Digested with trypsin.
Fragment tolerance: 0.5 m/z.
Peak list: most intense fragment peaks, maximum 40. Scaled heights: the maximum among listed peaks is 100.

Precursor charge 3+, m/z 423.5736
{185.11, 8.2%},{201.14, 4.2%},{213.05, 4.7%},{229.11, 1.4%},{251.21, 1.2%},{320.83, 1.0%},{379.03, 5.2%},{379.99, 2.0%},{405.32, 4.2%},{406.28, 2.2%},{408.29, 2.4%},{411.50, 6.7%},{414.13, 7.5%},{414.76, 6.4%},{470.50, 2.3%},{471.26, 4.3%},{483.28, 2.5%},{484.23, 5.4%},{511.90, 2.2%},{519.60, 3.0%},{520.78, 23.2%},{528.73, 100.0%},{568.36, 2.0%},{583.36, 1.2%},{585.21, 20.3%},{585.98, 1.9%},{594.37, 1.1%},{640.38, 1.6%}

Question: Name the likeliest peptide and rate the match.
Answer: VIDSTLADYK[Label:13C(6)15N(2)]K[Label:13C(6)15N(2)]
ID confidence: high

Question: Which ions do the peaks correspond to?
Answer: 528.73: y9^2, 585.21: y10^2, 185.11: a2, 213.05: b2, 471.26: y8^2, 408.29: b8^2, 640.38: y5

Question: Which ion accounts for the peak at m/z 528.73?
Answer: m/z 528.73 is y9^2: the last 9 residues (DSTLADYKK), charge 2+.

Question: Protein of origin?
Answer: Uncharacterized protein (NWMN_2091, A0A0H3KI57), residues 77 to 87.

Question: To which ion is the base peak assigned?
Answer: Assignment for m/z 528.73: y9^2, i.e. the last 9 residues (DSTLADYKK), charge 2+.